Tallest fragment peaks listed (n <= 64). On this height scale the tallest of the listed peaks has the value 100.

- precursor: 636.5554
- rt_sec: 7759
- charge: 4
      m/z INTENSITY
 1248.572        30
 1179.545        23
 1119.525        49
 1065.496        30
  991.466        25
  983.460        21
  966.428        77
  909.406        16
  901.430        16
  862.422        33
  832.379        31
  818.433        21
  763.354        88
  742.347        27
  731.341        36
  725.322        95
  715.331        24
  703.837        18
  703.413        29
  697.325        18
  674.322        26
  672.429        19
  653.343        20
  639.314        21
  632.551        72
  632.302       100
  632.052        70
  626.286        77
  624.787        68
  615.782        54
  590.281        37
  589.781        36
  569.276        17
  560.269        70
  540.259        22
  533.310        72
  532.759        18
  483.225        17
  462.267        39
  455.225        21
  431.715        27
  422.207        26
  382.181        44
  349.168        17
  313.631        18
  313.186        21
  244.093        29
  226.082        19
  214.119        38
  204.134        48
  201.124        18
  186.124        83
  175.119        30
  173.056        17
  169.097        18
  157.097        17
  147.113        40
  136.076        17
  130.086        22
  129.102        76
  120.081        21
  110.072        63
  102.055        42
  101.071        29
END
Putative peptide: QDENRVPSGVNVEGAEVHGFSMGK, probability 99%
Modifications: none | Formula: C106H167N33O38S | Precursor error: +2.1 ppm | Matched intensity: 81% | Cleavages seen: 14 of 23 | Protein: Prolyl 3-hydroxylase 2 (P3H2, Q8IVL5) | Taxon: Homo sapiens | Neutral mass: 2542.192 Da | Stretches of unproven order: Q1-D2, E3-V6, P7-G9, G14-A15, H18-G19, S21-M22
Fragment assignments: {"a1": 101.071, "Imm-E": 102.055, "Imm-H": 110.072, "Imm-F": 120.081, "y1-H2O": 129.102, "y1-NH3": 130.086, "y1": 147.113, "int GV": 157.097, "y2-H2O": 186.124, "y2": 204.134, "int VN": 214.119, "b2-H2O": 226.082, "b2": 244.093, "int VNV": 313.186, "b5-NH3++": 313.631, "y7++": 382.181, "y4": 422.207, "y8++": 431.715, "int PSGVN": 455.225, "b9-H2O++": 483.225, "b10-H2O++": 532.759, "y11++": 560.269, "y5": 569.276, "b11-H2O++": 589.781, "b11-H2O++ isotope": 590.281, "y12-H2O++": 615.782, "y12++": 624.787, "prec-H2O++++": 632.052, "prec-NH3++++": 632.302, "prec-NH3++++ isotope": 632.551, "b12-H2O++": 639.314, "y13++": 674.322, "b13-H2O++": 703.837, "b6-NH3": 725.322, "y14++": 731.341, "b6": 742.347, "y7": 763.354, "b16-H2O++": 832.379, "y8": 862.422, "y18++": 901.430, "b8-NH3": 909.406, "b9-NH3": 966.428, "b9": 983.460, "y9": 991.466, "b10-NH3": 1065.496, "y11": 1119.525, "b11-NH3": 1179.545, "y12": 1248.572}

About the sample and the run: This one is from Homo sapiens. Conditions of this sample: material: cell line; strain: SNU119. Digestion protease: trypsin. The technique used to fragment the peptides was HCD.